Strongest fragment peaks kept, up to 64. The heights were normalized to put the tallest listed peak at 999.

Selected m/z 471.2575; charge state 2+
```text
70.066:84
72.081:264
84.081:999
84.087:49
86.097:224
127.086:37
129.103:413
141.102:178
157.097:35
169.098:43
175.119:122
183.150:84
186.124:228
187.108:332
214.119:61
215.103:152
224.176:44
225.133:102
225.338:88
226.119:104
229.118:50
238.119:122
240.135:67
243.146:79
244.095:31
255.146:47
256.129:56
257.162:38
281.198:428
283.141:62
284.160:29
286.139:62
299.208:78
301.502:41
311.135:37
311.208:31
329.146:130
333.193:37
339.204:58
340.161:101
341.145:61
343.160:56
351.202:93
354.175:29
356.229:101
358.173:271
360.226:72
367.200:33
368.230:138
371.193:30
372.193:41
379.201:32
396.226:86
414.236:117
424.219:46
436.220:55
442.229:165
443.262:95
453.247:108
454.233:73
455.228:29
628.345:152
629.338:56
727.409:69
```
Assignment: DVVGVPAER
Assignment confidence: 95%
Runners-up: -
Mods: none
Molecular formula: C40H68N12O14
Intensity explained: 21%
Backbone bonds with an ion: 4 of 8
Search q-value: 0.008
Neutral mass: 940.500 Da
Order taken from the database: D1-V2, V5-E8
Peak labels: y1+ = 175.119, y6+ = 628.345, y7+ = 727.409, b2+ = 215.103, b4+ = 371.193, y3-NH3+ = 358.173, y4-NH3+ = 455.228, a2+ = 187.108, Imm-P = 70.066, Imm-V = 72.081

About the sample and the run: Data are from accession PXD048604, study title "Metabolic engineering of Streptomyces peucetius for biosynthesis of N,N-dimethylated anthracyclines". The specimen is from Streptomyces peucetius subsp. caesius. The peptides come from proteins digested with trypsin. Instrument used: Q Exactive HF. Fragmentation used: HCD.